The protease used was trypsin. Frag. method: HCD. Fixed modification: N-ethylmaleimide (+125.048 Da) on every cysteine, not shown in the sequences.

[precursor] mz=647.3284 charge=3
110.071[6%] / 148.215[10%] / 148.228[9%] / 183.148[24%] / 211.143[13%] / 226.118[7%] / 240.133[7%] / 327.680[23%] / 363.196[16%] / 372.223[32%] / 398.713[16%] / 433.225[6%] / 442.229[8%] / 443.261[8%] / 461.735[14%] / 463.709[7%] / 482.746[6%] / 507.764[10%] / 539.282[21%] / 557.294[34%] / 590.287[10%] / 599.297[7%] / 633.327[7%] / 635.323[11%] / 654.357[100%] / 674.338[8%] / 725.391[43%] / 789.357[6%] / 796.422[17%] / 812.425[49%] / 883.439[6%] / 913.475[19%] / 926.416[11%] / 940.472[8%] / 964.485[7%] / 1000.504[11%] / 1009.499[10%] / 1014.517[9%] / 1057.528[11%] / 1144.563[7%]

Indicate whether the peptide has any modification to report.
Nope.

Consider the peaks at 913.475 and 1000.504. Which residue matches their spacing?
Observed difference: 87.029. Matching residue: serine (S). Residue mass: 87.032.

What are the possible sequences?
PISSATPAASGSTSAPNAPQK (confidence 99%)

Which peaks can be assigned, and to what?
a2 at 183.148, b2 at 211.143, internal-PQ at 226.118, internal-PAA at 240.133, y6^2+ at 327.680, y7^2+ at 363.196, y3 at 372.223, y4 at 443.261, b6-18 at 539.282, b6 at 557.294, y13-18^2+ at 599.297, b7 at 654.357, b8 at 725.391, b9 at 796.422, y8 at 812.425, b10 at 883.439, y9 at 913.475, b11 at 940.472, y10 at 1000.504, b12-18 at 1009.499, y11 at 1057.528, y12 at 1144.563

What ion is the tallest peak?
The m/z 654.357 peak is b7, meaning the first 7 residues (PISSATP), charge 1+.

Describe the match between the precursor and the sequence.
Using the theoretical m/z of 647.3288, one obtains an error of -0.7 ppm.